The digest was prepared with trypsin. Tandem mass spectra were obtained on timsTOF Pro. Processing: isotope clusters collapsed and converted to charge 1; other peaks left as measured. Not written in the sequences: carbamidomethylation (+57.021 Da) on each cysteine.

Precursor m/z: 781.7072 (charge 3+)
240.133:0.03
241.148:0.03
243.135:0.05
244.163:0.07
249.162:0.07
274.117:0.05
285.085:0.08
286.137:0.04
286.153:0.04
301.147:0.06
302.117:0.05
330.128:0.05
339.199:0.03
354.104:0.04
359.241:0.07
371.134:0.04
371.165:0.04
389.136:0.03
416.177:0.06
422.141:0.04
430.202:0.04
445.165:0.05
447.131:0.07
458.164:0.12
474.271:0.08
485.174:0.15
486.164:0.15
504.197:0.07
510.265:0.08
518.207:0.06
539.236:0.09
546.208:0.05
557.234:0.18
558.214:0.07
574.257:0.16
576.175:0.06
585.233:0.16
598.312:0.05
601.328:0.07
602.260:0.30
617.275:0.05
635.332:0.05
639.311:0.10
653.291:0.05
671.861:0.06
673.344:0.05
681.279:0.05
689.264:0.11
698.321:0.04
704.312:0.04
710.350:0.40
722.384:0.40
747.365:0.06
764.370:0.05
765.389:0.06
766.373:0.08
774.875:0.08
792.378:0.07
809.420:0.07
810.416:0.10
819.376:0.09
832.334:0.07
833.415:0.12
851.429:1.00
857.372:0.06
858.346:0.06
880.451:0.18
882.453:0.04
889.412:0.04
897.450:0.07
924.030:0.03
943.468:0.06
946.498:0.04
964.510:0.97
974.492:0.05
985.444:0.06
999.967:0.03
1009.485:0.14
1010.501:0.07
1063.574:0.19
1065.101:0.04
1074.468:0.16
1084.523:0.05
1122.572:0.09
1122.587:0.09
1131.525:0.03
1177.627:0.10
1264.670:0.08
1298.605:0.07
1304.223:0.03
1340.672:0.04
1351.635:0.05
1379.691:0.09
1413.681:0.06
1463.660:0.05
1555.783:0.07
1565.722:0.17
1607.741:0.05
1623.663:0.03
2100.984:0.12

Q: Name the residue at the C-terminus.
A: That is histidine (H).

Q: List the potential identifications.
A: LESEDDVSQAFLEAVAEEKPH (confidence 0.99)

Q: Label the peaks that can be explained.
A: [(243.14, "b2"), (510.27, "y4"), (635.33, "y11(2+)"), (639.31, "y5"), (689.26, "b6"), (710.35, "y6"), (809.42, "y7"), (880.45, "y8"), (1009.49, "y9"), (1074.47, "b10"), (1122.57, "y10"), (1463.66, "b13"), (1555.78, "y14"), (2100.98, "y19")]